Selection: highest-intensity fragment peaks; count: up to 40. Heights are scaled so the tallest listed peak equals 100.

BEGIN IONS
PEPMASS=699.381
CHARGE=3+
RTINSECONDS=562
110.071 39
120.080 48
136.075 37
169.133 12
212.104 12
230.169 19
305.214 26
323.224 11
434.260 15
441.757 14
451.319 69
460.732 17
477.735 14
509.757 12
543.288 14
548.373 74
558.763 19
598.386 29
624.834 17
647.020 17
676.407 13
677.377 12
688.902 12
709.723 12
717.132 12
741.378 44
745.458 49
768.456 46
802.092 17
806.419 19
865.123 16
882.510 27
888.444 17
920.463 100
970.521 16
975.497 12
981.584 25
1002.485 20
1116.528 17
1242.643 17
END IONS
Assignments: 451.319 (y1 +K[TMTpro]), 548.373 (y2 +P), 768.456 (y4 +GY), 434.260 (b1 +[TMTpro]-E), 741.378 (b4 +SYG), 888.444 (b5 +F), 1002.485 (b6 +N), 1116.528 (b7 +N), 120.080 (F immonium), 136.075 (Y immonium), 305.214 (tag ion)
Best hit: [TMTpro]-ESYGFNNIVGYPK[TMTpro]
Estimated probability: 0.99
Other candidates: none
Chemical formula: C85[13C]14H148N18[15N]4O27; Calculated mass: 2095.1235 Da; Bonds covered: 8 of 12; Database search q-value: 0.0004; Protein match: Dimethylglycine dehydrogenase, mitochondrial (DMGDH, Q9UI17); Protein positions: 447-459; Species: Homo sapiens; Stretches of unproven order: S2-G4, I8-V9, G10-Y11

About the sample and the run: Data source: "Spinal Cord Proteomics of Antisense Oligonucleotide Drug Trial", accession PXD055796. Material from Homo sapiens was analysed. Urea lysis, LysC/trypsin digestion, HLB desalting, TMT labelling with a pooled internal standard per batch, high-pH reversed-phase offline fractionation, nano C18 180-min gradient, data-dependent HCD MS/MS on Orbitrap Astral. Sample conditions: run type: fraction series; material: spinal cord tissue; extract: high-pH reversed-phase peptide fraction; fraction: 05. The peptides come from proteins digested with trypsin. Spectra were acquired by HCD fragmentation; the instrument was Orbitrap Astral.